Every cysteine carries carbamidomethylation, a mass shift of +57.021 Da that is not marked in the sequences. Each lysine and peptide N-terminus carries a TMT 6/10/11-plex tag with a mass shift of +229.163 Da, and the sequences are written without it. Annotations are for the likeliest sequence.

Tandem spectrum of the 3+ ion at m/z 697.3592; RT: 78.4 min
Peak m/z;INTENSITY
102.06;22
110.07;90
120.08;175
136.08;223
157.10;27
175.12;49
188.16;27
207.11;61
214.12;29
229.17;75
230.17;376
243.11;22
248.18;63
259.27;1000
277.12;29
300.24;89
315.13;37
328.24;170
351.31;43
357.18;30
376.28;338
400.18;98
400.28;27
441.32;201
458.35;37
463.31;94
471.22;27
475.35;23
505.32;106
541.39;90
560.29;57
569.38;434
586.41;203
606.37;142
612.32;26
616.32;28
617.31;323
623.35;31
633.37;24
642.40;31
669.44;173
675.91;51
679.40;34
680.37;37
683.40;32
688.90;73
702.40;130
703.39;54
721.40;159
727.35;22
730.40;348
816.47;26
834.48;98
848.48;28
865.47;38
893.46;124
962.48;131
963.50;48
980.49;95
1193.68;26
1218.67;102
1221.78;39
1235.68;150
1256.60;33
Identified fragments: {"y1 +K": 376.28, "y2 +E": 505.32, "y3 +T": 606.37, "y4 +D": 721.40, "y5 +L": 834.48, "b4": 560.29, "b5 +G": 617.31, "b6 +I": 730.40, "b7 +Y": 893.46, "b8 +S": 980.49, "b10 +FE": 1256.60, "y4-H2O": 703.39, "y5-H2O": 816.47, "b8-H2O": 962.48, "a6": 702.40, "a7": 865.47, "immonium E": 102.06, "immonium F": 120.08, "immonium Y": 136.08, "whole tag": 230.17}
Best candidate: GGSEGIYSFELDTEK
Est. probability: 0.99
Formula: C87[13C]8H146N18[15N]2O32
Calculated monoisotopic mass: 2089.0621 Da
Error: -3.0 ppm
Backbone bonds with an ion: 10 of 14
Protein match: 6-phosphogluconolactonase (pgl, O34499)
Residues: 14-28
Precursor neutral mass: 2089.056 Da
Order taken from the database: G1-E4, F9-E10

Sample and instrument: This one is from Bacillus subtilis PY79. Recorded for this sample: strain: PY79; material: mature spores; extract: high pH reversed-phase peptide fraction; fraction: 3. Digestion of the proteins employed trypsin. Recorded on Orbitrap Fusion.